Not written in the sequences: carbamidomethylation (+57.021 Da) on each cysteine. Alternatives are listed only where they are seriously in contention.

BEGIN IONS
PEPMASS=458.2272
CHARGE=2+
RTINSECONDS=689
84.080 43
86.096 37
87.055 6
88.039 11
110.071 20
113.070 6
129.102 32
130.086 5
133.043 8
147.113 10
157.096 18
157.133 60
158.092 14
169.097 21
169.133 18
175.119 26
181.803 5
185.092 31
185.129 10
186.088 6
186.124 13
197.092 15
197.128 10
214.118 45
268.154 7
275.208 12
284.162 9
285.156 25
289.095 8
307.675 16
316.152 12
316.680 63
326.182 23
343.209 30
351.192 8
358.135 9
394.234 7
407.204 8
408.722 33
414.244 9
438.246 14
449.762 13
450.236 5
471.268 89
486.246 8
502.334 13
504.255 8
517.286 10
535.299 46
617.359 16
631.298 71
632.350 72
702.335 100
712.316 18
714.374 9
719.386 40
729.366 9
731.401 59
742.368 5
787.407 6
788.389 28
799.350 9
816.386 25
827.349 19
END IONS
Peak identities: y7 (702.335); y5 (471.268); y6 (631.298); b2 (214.118); y3 (343.209); y1 (175.119); b3 (285.156); y8 (816.386); y3-NH3 (326.182); b2-NH3 (197.092); y1-NH3 (158.092); a2 (186.124); y6++ (316.152); y4 (414.244); y8-NH3 (799.350); imm(C(cam)) (133.043); internal-ACG (289.095); imm(N) (87.055)
First choice: VNACGAPAR 99%
Modified residues: only the fixed ones
Chemical formula: C36H62N14O12S
Calculated monoisotopic mass: 914.4392 Da
Share of listed intensity explained: 37%
Cleavages seen: 7 of 8
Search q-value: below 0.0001
Protein: Alpha-galactosidase (TGME49_254880, S8FD94)
Location: 225-233
Organism: Toxoplasma gondii
Measured neutral mass: 914.440 Da

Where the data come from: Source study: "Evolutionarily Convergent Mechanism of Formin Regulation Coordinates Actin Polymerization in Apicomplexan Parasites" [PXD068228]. Organism: Toxoplasma gondii ME49. Experimental condition: strain: ME49; extract: in-gel tryptic digest. Proteins were digested with trypsin. Instrument | Orbitrap Eclipse.